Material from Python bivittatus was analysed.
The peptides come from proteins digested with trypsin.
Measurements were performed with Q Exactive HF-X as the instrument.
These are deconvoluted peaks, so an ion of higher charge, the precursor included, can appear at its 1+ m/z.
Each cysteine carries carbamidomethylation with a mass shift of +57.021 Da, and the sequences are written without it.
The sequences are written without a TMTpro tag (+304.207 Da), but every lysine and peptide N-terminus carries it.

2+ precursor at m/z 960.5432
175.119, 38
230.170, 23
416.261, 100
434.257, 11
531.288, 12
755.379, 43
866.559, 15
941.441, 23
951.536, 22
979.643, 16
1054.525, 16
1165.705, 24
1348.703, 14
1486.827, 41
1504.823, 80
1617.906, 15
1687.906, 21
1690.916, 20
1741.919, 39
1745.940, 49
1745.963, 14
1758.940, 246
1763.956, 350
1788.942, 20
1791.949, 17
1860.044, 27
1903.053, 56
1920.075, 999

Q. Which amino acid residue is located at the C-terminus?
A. R, arginine.

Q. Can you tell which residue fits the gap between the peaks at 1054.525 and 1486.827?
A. Gap of 432.302 observed, consistent with residue mass 432.302 for lysine (K) with a TMTpro tag.

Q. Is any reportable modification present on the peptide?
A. No reportable modification.

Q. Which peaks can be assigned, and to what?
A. 175.119 y1, 416.261 y3, 531.288 y4, 755.379 y6, 941.441 y8, 1054.525 y9, 1486.827 y10, 434.257 b1, 866.559 b2, 979.643 b3, 1165.705 b5, 1504.823 b8, 1617.906 b9, 1745.963 b10, 951.536 parent-H2O++, 1920.075 parent

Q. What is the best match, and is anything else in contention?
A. EKLGESHDLQR, 0.99

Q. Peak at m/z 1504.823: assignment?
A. What appears at m/z 1504.823 is b8, namely the first 8 residues (EKLGESHD), charge 1+.